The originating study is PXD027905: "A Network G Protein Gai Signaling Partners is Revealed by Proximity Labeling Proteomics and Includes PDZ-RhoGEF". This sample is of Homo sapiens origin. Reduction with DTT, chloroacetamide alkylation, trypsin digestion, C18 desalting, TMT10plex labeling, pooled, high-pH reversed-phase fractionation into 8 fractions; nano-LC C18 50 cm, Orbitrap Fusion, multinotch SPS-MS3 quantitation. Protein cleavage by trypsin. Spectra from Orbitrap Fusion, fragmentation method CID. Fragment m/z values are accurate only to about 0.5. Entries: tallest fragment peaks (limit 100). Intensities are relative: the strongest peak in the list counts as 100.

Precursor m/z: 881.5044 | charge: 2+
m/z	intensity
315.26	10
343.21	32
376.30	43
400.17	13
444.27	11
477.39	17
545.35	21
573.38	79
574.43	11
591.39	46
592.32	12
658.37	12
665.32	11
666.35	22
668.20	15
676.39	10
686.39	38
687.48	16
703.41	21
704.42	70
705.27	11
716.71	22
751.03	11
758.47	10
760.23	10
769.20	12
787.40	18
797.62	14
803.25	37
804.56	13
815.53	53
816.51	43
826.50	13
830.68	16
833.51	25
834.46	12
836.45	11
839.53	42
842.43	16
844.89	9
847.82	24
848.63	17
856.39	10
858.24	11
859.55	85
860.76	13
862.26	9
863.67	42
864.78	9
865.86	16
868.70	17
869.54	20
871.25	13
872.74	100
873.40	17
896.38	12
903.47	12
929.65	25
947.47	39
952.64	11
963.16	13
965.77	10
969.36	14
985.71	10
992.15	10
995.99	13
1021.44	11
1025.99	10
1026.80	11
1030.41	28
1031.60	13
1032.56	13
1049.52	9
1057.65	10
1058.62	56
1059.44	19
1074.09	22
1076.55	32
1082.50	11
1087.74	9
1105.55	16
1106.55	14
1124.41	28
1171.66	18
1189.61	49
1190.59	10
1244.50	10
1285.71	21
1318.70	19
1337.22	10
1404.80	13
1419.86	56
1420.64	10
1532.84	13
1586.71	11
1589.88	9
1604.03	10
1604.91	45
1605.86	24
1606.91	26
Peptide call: [+229.1629]-LTELENELNTK[+229.1629], probability 0.99
Chemical formula: C71[13C]8H134N16[15N]2O26 | Explained intensity: 45% | Observed mass: 1760.994 Da
Assigned peaks: a1 (315.26), b1 (343.21), y1 (376.30), b2 (444.27), y2 (477.39), a3 (545.35), b3 (573.38), b3 13C (574.43), y3 (591.39), y3 13C (592.32), a4 (658.37), b4 (686.39), b4 13C (687.48), y4 (704.42), y4 13C (705.27), b5 (815.53), y5 (833.51), y5 13C (834.46), precursor-H2O 2+ (872.74), b6 (929.65), y6 (947.47), b7 (1058.62), b7 13C (1059.44), y7 (1076.55), b8 (1171.66), y8 (1189.61), y8 13C (1190.59), b9 (1285.71), y9 (1318.70), y10 (1419.86)